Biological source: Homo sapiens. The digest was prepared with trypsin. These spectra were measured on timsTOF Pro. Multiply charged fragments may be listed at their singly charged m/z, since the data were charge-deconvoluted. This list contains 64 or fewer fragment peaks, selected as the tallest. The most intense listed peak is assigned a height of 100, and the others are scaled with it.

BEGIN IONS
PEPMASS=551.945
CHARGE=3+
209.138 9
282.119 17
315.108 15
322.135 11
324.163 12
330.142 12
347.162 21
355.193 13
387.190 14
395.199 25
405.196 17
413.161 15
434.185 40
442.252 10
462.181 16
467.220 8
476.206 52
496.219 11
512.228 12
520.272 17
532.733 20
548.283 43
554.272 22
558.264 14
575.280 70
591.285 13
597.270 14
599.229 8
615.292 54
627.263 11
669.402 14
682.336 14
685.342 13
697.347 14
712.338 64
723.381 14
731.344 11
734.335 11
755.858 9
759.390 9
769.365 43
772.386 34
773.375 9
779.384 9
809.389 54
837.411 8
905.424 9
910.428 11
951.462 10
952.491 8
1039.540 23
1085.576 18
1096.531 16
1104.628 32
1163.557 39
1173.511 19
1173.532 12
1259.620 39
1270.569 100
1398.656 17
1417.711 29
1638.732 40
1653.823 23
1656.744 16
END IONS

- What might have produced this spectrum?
  HVSAYGPGLSHGMVNK, 0.99

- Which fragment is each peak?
  b7+ 712.338
b6+ 615.292
y5+ 548.283
b8+ 769.365
y12+ 1259.620
b12+ 1163.557
y7+ 772.386
y14+ 1417.711
b4+ 395.199
y10+ 1039.540
parent+ 1653.823
y10++ 520.272
internal SHG 282.119
internal SHGM 413.161
b6-H2O+ 597.270
b14++ 697.347
b5+ 558.264
y6+ 685.342
b3+ 324.163
b10-H2O+ 951.462
a2+ 209.138

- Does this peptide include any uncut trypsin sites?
  None.

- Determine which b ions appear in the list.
  b3, b4, b5, b6, b7, b8, b12 and b14.

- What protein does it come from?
  Filamin-C (FLNC, Q14315), residues 1861 to 1876.

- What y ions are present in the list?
  y5, y6, y7, y10, y12 and y14.